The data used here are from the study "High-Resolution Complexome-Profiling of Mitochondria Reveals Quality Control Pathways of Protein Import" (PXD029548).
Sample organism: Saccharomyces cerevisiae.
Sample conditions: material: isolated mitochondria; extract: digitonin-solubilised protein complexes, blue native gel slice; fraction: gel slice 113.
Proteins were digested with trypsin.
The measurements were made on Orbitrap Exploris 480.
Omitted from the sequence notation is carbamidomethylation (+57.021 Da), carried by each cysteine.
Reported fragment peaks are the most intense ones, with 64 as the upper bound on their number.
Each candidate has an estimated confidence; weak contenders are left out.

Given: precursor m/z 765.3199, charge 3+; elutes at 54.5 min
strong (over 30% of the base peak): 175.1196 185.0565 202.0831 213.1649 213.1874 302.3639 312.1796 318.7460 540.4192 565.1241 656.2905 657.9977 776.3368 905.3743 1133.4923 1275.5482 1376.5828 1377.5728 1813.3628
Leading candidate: SNEGESTNVDQDIEGDEYHR
Conf.: highly likely
Mods: none | Elemental formula: C91H136N28O42 | Monoisotopic mass: 2292.9367 Da | Error: +0.5 ppm | Intensity explained: 45% | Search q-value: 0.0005 | Protein match: Phospholipase D1 (SPO14, P36126) | Protein positions: 1456-1475 | Taxon: Saccharomyces cerevisiae
Assignments:
175.1196	y(1)
185.0565	b(2)-NH3
202.0831	b(2)
312.1796	y(2)
776.3368	y(6)
905.3743	y(7)
1133.4923	y(9)
1376.5828	y(11)